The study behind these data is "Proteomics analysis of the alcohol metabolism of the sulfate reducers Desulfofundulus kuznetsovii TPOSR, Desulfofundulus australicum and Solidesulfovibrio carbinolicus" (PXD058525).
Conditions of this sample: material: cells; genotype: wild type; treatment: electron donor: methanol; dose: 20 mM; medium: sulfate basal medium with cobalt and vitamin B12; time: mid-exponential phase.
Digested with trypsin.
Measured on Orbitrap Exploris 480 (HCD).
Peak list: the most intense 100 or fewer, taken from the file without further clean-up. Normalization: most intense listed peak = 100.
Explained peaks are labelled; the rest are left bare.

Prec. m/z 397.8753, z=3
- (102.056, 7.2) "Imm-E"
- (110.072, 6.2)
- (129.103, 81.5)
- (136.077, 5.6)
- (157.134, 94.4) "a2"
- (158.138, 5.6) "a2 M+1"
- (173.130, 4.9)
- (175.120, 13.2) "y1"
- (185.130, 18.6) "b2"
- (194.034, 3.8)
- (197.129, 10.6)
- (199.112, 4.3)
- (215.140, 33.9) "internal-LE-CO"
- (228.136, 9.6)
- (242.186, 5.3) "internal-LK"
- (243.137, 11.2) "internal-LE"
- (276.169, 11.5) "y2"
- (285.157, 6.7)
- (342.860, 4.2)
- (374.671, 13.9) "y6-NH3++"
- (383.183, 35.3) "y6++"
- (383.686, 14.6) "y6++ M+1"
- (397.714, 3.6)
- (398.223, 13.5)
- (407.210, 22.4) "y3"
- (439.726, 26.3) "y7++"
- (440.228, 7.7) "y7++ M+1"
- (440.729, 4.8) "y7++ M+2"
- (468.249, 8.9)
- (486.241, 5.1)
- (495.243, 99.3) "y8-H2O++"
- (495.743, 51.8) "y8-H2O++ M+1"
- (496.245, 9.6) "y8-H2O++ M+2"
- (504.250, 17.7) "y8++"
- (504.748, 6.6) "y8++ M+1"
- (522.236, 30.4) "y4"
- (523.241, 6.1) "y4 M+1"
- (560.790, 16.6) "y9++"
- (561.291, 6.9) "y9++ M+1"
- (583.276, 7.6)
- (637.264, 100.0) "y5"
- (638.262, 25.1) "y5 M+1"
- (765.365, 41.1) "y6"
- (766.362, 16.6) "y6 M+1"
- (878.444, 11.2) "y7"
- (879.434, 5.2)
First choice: ALELKDDMTR (confidence 99%)
Theoretical neutral mass: 1190.5965 Da
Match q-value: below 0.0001